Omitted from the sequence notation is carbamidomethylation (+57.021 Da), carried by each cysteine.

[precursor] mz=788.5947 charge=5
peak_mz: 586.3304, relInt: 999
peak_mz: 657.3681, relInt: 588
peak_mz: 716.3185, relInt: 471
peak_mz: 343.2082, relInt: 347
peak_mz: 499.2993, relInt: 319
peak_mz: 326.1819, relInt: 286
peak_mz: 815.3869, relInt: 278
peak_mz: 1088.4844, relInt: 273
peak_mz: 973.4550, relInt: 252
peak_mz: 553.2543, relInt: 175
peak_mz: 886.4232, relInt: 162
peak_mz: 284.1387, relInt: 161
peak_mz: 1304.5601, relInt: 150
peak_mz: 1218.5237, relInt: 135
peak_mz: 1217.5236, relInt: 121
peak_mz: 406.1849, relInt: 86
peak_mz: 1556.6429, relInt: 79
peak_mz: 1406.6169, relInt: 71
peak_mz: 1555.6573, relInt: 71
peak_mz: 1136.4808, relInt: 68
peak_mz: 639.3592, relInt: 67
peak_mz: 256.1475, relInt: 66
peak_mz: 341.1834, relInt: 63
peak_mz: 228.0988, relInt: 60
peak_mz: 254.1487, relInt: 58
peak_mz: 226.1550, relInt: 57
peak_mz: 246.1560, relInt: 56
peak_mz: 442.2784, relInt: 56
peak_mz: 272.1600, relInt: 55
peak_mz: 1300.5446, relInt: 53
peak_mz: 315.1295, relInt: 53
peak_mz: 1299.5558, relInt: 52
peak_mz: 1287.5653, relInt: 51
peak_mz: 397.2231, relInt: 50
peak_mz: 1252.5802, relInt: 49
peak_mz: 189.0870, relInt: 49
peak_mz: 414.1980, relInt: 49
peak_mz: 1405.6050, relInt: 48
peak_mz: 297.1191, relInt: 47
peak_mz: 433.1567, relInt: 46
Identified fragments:
ion	m/z
y2	246.1560
y3	343.2082
y4	442.2784
y5	499.2993
y6	586.3304
y7	657.3681
b10	1136.4808
b11	1299.5558
b13	1555.6573
y3-NH3	326.1819
y7-H2O	639.3592
b3-H2O	228.0988
b4-H2O	315.1295
b5-H2O	414.1980
internal TS	189.0870
internal KP	226.1550
internal GVP	254.1487
internal LAS	272.1600
internal PW	284.1387
internal SGVP	341.1834
internal PWI	397.2231
Rank 1: ASSSVSYMHWYQQKPGSSPKPWIYATSNLASGVPAR (confidence 0.90)
Calculated monoisotopic mass: 3937.9210 Da | Intensity explained: 58% | Bonds covered: 9 of 35 | Measured neutral mass: 3937.937 Da

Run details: Digestion enzyme: trypsin. The measurements used Q Exactive as the mass spectrometer and HCD for fragmentation.